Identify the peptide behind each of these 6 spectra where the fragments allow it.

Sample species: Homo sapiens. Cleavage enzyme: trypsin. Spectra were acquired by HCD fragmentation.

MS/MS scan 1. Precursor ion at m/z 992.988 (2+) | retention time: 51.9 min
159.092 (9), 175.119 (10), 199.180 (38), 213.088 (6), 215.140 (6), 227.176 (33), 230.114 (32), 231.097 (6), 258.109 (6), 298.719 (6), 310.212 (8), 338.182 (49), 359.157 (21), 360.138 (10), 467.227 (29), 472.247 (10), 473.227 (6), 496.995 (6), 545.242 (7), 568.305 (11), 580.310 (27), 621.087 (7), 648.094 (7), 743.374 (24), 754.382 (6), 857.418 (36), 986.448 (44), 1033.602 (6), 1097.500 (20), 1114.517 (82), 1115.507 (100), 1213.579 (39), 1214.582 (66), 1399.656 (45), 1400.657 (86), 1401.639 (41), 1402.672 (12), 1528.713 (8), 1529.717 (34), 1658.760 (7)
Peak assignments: 175.119 -> y1 +R, 338.182 -> y2 +Y, 467.227 -> y3 +E, 580.310 -> y4 +L, 743.374 -> y5 +Y, 857.418 -> y6 +N, 1114.517 -> y8 +QE, 1213.579 -> y9 +V, 1399.656 -> y10 +W, 1528.713 -> y11 +E, 227.176 -> b2 +LL, 1097.500 -> y8-NH3, 310.212 -> b3-H2O, 568.305 -> b5-H2O, 754.382 -> b6-H2O, 199.180 -> a2, 213.088 -> int TQ(deam)-H2O, 215.140 -> int LT, 230.114 -> int QE-CO, 231.097 -> int TQ(deam), 258.109 -> int QE, 360.138 -> int TQ(deam)E, 473.227 -> int LTQ(deam)E, 159.092 -> immonium W
Candidate peptides: {"LLTQ(deam)EWVQENYLEYR": 0.55, "LLTQEWVQ(deam)ENYLEYR": 0.35, "LLTQEWVQENYLEYR selected as M+1": 0.10}
Species: Homo sapiens

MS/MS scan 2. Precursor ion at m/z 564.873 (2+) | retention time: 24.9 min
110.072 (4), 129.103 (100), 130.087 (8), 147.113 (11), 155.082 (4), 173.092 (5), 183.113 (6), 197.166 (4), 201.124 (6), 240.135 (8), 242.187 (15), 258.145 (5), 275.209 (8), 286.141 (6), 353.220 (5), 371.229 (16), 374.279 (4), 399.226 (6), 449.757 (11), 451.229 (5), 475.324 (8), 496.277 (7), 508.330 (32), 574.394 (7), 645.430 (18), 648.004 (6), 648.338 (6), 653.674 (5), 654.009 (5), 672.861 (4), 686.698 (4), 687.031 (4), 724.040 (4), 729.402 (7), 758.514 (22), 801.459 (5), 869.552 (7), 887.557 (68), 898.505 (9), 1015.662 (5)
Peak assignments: 147.113 -> y1 +K, 275.209 -> y2 +K, 374.279 -> y3 +V, 475.324 -> y4 +T, 574.394 -> y5 +V, 645.430 -> y6 +A, 758.514 -> y7 +I, 887.557 -> y8 +E, 1015.662 -> y9 +K, 508.330 -> y9^2+, 242.187 -> b2 +IK, 371.229 -> b3 +E, 129.103 -> y1-H2O, 130.087 -> y1-NH3, 869.552 -> y8-H2O, 353.220 -> b3-H2O, 183.113 -> int VT-H2O, 201.124 -> int VT, 240.135 -> int KE-H2O, 258.145 -> int KE
Candidate peptides: {"IKEIAVTVKK": 0.99}
Backbone bonds with an ion: 9 of 9 | Species: Homo sapiens

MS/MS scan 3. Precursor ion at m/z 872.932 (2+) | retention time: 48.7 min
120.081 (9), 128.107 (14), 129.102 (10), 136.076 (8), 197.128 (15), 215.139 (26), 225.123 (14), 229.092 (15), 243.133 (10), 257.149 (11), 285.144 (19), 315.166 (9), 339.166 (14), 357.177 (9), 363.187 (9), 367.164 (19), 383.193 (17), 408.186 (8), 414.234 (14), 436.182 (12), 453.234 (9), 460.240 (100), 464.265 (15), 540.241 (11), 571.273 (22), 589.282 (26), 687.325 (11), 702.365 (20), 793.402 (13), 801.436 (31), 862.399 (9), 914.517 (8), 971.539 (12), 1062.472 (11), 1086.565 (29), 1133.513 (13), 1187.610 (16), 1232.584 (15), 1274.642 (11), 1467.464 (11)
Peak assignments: 363.187 -> y3 +SEK, 460.240 -> y4 +P, 589.282 -> y5 +E, 702.365 -> y6 +I, 801.436 -> y7 +V, 914.517 -> y8 +I, 971.539 -> y9 +G, 1086.565 -> y10 +N(deam), 1187.610 -> y11 +T, 1274.642 -> y12 +S, 243.133 -> b2 +EL, 357.177 -> b3 +N, 129.102 -> y1-H2O, 571.273 -> y5-H2O, 225.123 -> b2-H2O, 339.166 -> b3-H2O, 540.241 -> b5-H2O, 215.139 -> a2, 229.092 -> int NN
Candidate peptides: {"ELNNSTN(deam)GIVIEPSEK": 0.99}
Backbone bonds with an ion: 12 of 15 | Species: Homo sapiens

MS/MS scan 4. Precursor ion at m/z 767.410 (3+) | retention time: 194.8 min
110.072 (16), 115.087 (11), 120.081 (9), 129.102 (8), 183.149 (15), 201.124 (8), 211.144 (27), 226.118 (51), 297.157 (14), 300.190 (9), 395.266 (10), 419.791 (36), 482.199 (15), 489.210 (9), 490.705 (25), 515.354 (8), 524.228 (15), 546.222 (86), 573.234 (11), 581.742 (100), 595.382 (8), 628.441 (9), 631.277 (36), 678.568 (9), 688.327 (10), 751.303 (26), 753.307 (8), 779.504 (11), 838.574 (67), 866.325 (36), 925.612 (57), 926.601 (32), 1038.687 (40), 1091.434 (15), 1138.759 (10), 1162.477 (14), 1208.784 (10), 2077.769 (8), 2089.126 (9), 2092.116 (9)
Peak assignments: 515.354 -> y5, 628.441 -> y6 +I, 838.574 -> y8 +PL, 419.791 -> y8^2+, 925.612 -> y9 +S, 1038.687 -> y10 +L, 1208.784 -> y12 +AV, 866.325 -> b8, 482.199 -> b9^2+ +P, 1091.434 -> b10 +Q, 546.222 -> b10^2+, 1162.477 -> b11 +A, 581.742 -> b11^2+, 631.277 -> b12^2+ +V, 129.102 -> y1-H2O, 573.234 -> b11-NH3^2+, 183.149 -> int PL-CO, 201.124 -> int LS, 211.144 -> int PL, 226.118 -> int PQ, 297.157 -> int PQA, 300.190 -> int VLS, 395.266 -> int PLIA, 110.072 -> immonium H
Candidate peptides: {"DPSGHDQEPQAVLSPLIAIALK selected as M+1": 0.90}
Backbone bonds with an ion: 9 of 21 | Species: Homo sapiens

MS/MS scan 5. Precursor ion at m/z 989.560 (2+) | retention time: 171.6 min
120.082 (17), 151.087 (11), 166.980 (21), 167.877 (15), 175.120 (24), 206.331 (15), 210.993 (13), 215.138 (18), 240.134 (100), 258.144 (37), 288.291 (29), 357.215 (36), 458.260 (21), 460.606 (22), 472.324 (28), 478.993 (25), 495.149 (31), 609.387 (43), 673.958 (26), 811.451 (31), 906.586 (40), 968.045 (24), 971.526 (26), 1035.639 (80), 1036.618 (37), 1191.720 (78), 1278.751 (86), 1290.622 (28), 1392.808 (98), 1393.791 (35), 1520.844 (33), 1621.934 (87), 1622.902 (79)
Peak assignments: 175.120 -> y1 +R, 472.324 -> y4 +AIL, 609.387 -> y5 +H, 906.586 -> y8 +ALI, 1035.639 -> y9 +E, 1191.720 -> y11 +GV, 1278.751 -> y12 +S, 1392.808 -> y13 +N, 1520.844 -> y14 +Q, 1621.934 -> y15 +T, 811.451 -> y15^2+, 258.144 -> b2 +(carb)-TL, 357.215 -> b3 +V, 458.260 -> b4 +T, 240.134 -> b2-H2O
Candidate peptides: {"(carb)-TLVTQNSGVEALIHAILR": 0.99}
Backbone bonds with an ion: 11 of 17 | Species: Homo sapiens

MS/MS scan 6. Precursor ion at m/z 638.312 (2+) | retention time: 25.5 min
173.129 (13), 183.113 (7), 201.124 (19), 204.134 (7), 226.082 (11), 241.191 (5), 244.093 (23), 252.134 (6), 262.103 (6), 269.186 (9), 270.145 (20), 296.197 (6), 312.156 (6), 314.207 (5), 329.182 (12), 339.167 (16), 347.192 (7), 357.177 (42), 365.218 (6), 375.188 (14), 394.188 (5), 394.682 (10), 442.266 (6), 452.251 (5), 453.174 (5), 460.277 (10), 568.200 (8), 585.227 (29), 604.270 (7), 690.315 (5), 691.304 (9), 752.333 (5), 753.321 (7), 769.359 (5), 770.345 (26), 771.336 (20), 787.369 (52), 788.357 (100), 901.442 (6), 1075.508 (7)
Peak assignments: 204.134 -> y2 +GK, 604.270 -> y6, 691.304 -> y7 +S, 788.357 -> y8 +P, 394.682 -> y8^2+, 901.442 -> y9 +L, 1075.508 -> y11 +SS, 201.124 -> b2 +IS, 375.188 -> b4 +SS, 770.345 -> y8-H2O, 771.336 -> y8-NH3, 183.113 -> b2-H2O, 270.145 -> b3-H2O, 357.177 -> b4-H2O, 173.129 -> a2, 347.192 -> a4, 244.093 -> int SSS-H2O, 262.103 -> int SSS, 585.227 -> int PSGNNN(deam)
Candidate peptides: {"ISSSLPSGNNN(deam)GK": 0.80, "ISSSLPSGN(deam)NNGK": 0.10, "ISSSLPSGNN(deam)NGK": 0.10}
The site of the modification is ambiguous.
Species: Homo sapiens